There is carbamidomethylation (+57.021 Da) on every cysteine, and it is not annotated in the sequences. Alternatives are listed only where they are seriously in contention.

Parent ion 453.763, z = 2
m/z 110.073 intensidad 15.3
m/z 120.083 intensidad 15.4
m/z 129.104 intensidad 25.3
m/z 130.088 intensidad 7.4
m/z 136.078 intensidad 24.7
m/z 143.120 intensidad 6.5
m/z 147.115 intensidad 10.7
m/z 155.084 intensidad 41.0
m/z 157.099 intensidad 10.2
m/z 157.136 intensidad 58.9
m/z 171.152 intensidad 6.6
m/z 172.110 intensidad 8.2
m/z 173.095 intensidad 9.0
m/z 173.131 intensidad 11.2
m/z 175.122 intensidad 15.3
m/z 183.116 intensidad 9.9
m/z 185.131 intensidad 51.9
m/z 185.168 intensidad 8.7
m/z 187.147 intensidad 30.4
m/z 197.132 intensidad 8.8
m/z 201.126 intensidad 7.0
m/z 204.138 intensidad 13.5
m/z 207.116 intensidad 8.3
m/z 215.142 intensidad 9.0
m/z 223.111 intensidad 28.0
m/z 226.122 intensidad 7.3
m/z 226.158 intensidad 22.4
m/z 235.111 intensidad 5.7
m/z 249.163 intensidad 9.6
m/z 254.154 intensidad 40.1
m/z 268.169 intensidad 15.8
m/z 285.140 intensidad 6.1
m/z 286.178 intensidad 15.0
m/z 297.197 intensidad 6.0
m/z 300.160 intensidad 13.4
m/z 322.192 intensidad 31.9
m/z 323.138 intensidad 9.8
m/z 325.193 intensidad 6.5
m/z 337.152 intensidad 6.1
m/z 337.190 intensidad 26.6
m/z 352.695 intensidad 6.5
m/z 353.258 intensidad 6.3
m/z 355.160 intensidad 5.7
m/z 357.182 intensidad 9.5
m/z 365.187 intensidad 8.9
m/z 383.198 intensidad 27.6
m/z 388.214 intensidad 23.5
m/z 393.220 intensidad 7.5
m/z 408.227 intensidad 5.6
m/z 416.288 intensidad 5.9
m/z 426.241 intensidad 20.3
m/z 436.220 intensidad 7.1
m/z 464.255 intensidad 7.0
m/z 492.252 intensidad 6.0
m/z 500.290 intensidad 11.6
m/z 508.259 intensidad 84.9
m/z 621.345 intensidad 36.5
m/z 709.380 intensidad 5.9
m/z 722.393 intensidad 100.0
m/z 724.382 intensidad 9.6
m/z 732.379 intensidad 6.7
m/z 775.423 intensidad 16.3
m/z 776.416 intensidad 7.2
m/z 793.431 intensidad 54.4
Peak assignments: immonium F = 120.083; internal AT-H2O = 155.084; a2 = 157.136; internal AT = 173.095; y1 = 175.122; b2 = 185.131; internal TL-CO = 187.147; internal TL-H2O = 197.132; internal TL = 215.142; b3-H2O = 268.169; b3 = 286.178; internal LGE = 300.160; y2 = 322.192; y6-H2O(2+) = 352.695; y7-H2O(2+) = 388.214; y4 = 508.259; y5 = 621.345; y6 = 722.393; y7-H2O = 775.423; y7 = 793.431
Matches: {"IATLGEFR": 0.99}
Formula: C41H67N11O12; Bonds covered: 6 of 7; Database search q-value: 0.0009; Neutral mass: 905.511 Da; Peptide ends: one end was not made by the enzyme; Residues the ladder does not order: G5-E6

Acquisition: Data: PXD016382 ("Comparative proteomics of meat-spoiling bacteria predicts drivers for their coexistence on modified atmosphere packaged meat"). The sample: material: bacterial cells; medium: meat simulation medium; time: exponential growth phase. Protease for the digest: trypsin. Spectra from Q Exactive HF-X, fragmentation method HCD.